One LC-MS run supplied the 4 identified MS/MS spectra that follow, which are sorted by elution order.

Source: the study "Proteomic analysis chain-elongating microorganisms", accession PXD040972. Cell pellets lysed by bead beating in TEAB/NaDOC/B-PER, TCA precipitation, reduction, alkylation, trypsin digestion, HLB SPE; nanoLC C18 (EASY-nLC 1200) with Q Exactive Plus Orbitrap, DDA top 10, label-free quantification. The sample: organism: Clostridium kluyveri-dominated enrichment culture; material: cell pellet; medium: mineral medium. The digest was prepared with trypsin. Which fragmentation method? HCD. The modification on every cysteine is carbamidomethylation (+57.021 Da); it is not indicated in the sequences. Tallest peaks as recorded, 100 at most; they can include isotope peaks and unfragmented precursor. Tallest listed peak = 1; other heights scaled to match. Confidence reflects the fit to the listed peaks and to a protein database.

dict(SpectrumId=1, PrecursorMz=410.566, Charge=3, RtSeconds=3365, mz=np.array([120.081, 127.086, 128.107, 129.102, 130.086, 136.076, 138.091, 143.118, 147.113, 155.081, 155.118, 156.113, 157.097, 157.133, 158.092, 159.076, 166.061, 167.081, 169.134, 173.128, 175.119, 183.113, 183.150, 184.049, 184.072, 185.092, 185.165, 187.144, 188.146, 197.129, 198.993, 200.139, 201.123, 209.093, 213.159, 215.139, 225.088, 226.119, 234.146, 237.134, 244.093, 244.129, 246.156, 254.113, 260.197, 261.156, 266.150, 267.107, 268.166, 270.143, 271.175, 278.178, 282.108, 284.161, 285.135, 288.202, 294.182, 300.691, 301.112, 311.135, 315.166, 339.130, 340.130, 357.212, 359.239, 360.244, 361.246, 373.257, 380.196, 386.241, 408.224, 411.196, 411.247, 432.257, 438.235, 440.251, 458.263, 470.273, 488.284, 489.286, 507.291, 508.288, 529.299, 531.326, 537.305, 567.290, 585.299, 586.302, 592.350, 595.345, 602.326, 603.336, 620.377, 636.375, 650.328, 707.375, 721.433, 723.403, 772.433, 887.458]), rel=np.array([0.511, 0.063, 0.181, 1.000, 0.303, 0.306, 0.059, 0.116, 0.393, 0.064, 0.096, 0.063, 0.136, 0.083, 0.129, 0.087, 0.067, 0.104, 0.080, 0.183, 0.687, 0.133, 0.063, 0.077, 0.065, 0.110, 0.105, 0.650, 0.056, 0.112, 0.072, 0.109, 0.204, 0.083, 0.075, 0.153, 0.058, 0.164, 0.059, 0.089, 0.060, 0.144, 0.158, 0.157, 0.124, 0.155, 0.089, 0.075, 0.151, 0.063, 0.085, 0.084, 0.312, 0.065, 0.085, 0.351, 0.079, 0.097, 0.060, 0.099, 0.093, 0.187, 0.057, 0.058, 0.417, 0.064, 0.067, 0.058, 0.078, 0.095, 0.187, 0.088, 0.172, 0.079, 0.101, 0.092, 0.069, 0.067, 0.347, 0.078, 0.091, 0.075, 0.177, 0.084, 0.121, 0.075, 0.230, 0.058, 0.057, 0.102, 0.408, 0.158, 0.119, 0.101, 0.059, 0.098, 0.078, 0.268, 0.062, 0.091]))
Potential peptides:
1) TLKDAVNEALR: confident
Peak identities:
| m/z | ion |
|---|---|
| 158.092 | y1-NH3 |
| 175.119 | y1 |
| 187.144 | a2 |
| 188.146 | a2 M+1 |
| 197.129 | b2-H2O |
| 215.139 | b2 |
| 271.175 | y2-NH3 |
| 288.202 | y2 |
| 315.166 | KDA internal |
| 357.212 | LKD internal |
| 359.239 | y3 |
| 360.244 | y3 M+1 |
| 440.251 | b4-H2O |
| 458.263 | b4 |
| 470.273 | y4-H2O |
| 488.284 | y4 |
| 489.286 | y4 M+1 |
| 529.299 | b5 |
| 585.299 | y5-NH3 |
| 586.302 | y5-NH3 M+1 |
| 602.326 | y5 |
| 772.433 | y7 |
| 887.458 | y8 |

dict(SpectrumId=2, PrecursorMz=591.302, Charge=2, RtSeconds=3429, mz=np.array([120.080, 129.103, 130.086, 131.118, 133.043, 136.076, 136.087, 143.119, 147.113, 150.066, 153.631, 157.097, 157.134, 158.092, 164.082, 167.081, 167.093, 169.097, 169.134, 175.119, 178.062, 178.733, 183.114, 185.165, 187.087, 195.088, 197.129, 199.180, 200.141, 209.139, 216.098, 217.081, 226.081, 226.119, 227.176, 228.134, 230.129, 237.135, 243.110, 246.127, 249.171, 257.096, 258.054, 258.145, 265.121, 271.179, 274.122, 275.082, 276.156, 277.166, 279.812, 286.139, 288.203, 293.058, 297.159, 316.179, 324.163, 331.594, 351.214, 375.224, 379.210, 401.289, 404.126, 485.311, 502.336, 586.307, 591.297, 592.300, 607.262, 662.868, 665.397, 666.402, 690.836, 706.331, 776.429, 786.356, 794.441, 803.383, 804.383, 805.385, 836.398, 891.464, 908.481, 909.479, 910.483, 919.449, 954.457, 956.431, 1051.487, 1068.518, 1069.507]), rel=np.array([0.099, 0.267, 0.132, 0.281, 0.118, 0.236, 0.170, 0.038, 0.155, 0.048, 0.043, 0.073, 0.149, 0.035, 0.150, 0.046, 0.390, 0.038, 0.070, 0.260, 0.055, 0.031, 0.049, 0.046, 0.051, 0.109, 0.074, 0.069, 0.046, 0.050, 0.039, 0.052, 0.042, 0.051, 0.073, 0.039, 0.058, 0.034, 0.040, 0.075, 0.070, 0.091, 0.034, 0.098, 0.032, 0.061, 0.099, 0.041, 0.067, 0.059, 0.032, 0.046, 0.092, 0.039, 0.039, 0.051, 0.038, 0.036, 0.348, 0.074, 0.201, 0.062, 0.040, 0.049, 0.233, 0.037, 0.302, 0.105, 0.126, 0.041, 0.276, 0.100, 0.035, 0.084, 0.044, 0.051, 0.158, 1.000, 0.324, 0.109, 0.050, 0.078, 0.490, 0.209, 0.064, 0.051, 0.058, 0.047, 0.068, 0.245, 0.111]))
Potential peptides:
1) ICNEYTLIR: confident
Peak identities:
| m/z | ion |
|---|---|
| 133.043 | C(cam) immonium |
| 136.076 | Y immonium |
| 158.092 | y1-NH3 |
| 175.119 | y1 |
| 246.127 | a2 |
| 271.179 | y2-NH3 |
| 274.122 | b2 |
| 288.203 | y2 |
| 401.289 | y3 |
| 404.126 | CNE internal |
| 485.311 | y4-NH3 |
| 502.336 | y4 |
| 665.397 | y5 |
| 666.402 | y5 M+1 |
| 776.429 | y6-H2O |
| 794.441 | y6 |
| 891.464 | y7-NH3 |
| 908.481 | y7 |
| 909.479 | y7 M+1 |
| 910.483 | y7 M+2 |
| 1051.487 | y8-NH3 |
| 1068.518 | y8 |

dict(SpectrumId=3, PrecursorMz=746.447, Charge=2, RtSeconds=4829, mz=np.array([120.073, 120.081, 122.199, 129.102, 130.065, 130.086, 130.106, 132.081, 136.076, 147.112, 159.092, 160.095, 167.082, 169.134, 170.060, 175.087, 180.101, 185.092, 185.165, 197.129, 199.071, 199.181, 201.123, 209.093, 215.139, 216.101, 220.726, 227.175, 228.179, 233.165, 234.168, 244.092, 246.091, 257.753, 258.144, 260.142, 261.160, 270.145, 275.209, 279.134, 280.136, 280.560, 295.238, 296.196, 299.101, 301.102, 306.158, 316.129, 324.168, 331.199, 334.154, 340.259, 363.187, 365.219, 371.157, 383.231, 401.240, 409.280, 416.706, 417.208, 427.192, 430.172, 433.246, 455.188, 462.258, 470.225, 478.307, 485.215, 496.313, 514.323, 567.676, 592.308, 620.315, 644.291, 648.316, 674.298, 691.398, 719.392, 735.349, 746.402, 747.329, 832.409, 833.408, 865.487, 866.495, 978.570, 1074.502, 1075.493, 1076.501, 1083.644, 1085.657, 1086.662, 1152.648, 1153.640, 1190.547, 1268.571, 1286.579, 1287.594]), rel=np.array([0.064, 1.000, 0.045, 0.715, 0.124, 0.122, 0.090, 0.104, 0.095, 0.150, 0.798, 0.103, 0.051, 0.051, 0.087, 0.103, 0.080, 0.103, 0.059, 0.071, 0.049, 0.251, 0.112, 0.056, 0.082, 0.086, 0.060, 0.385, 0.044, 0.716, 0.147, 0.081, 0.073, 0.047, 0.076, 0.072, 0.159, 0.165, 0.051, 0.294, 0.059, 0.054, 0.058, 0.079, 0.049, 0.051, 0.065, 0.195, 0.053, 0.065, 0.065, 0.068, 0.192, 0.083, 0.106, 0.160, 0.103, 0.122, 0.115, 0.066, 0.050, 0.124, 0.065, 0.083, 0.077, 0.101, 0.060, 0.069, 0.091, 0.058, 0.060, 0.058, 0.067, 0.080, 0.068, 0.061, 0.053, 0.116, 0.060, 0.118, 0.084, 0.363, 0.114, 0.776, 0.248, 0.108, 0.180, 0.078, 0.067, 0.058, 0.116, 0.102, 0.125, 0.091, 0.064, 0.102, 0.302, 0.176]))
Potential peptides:
1) ILLSSLPGVAASHVK: probable
Peak identities:
| m/z | ion |
|---|---|
| 129.102 | y1-H2O |
| 130.086 | y1-NH3 |
| 130.106 | y1-H2O M+1 |
| 147.112 | y1 |
| 199.181 | a2 |
| 227.175 | b2 |
| 228.179 | b2 M+1 |
| 340.259 | b3 |
| 409.280 | b4-H2O |
| 433.246 | y9++ |
| 496.313 | b5-H2O |
| 514.323 | b5 |
| 865.487 | y9 |
| 866.495 | y9 M+1 |
| 978.570 | y10 |

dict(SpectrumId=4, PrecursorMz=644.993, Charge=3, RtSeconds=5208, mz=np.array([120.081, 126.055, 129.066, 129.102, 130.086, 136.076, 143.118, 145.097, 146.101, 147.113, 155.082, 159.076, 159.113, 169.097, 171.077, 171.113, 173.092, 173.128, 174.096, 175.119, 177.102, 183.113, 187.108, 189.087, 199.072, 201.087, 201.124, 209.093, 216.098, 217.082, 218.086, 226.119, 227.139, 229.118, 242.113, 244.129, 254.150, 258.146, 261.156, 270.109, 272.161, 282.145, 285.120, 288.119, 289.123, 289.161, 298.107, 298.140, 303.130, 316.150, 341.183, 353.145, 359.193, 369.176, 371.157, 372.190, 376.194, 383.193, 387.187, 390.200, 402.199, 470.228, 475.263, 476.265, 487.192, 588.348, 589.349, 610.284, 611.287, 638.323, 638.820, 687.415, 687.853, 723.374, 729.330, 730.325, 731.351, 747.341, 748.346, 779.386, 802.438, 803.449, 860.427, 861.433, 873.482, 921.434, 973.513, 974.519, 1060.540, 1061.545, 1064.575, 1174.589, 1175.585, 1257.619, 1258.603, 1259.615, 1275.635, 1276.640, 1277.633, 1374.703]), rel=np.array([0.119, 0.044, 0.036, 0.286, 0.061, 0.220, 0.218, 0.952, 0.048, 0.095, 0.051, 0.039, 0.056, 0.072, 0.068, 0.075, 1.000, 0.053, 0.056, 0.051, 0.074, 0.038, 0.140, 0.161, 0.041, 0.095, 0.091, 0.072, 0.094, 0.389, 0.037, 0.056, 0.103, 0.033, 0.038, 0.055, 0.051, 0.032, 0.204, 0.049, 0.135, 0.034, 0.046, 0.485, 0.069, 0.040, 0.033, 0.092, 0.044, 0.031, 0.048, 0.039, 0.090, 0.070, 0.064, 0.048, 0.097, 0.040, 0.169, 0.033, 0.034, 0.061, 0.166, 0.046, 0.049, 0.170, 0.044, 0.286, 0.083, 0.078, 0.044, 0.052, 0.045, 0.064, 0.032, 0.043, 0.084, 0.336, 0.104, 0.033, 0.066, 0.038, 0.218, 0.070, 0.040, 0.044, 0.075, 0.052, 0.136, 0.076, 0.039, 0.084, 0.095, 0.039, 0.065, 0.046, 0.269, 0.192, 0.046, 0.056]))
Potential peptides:
1) TAVSEAVTNSIIHGYENK: confident
Peak identities:
| m/z | ion |
|---|---|
| 129.102 | y1-H2O |
| 130.086 | y1-NH3 |
| 136.076 | Y immonium |
| 143.118 | AV-CO internal |
| 145.097 | a2 |
| 146.101 | a2 M+1 |
| 147.113 | y1 |
| 155.082 | b2-H2O |
| 159.113 | VS-CO internal |
| 169.097 | VS-H2O internal |
| 171.113 | AV internal |
| 173.092 | b2 |
| 173.128 | VT-CO internal |
| 174.096 | b2 M+1 |
| 183.113 | VT-H2O internal |
| 187.108 | VS internal |
| 189.087 | SE-CO internal |
| 199.072 | SE-H2O internal |
| 201.087 | EA internal |
| 201.124 | VT internal |
| 216.098 | TN internal |
| 217.082 | SE internal |
| 218.086 | SE internal M+1 |
| 244.129 | y2-NH3 |
| 254.150 | b3-H2O |
| 258.146 | AVS internal |
| 261.156 | y2 |
| 270.109 | SEA-H2O internal |
| 272.161 | b3 |
| 285.120 | TNS-H2O internal |
| 288.119 | SEA internal |
| 289.123 | SEA internal M+1 |
| 298.140 | VSE-H2O internal |
| 303.130 | TNS internal |
| 316.150 | VSE internal |
| 341.183 | b4-H2O |
| 359.193 | b4 |
| 372.190 | y3-H2O |
| 387.187 | AVSE internal |
| 390.200 | y3 |
| 402.199 | VTNS internal |
| 470.228 | b5-H2O |
| 487.192 | HGYE internal |
| 610.284 | y5 |
| 611.287 | y5 M+1 |
| 638.323 | y11++ |
| 638.820 | y11++ M+1 |
| 687.853 | y12++ |
| 723.374 | y13++ |
| 729.330 | y6-H2O |
| 747.341 | y6 |
| 748.346 | y6 M+1 |
| 779.386 | y14-NH3++ |
| 860.427 | y7 |
| 861.433 | y7 M+1 |
| 973.513 | y8 |
| 974.519 | y8 M+1 |
| 1060.540 | y9 |
| 1061.545 | y9 M+1 |
| 1174.589 | y10 |
| 1175.585 | y10 M+1 |
| 1257.619 | y11-H2O |
| 1258.603 | y11-NH3 |
| 1259.615 | y11-NH3 M+1 |
| 1275.635 | y11 |
| 1276.640 | y11 M+1 |
| 1277.633 | y11 M+2 |
| 1374.703 | y12 |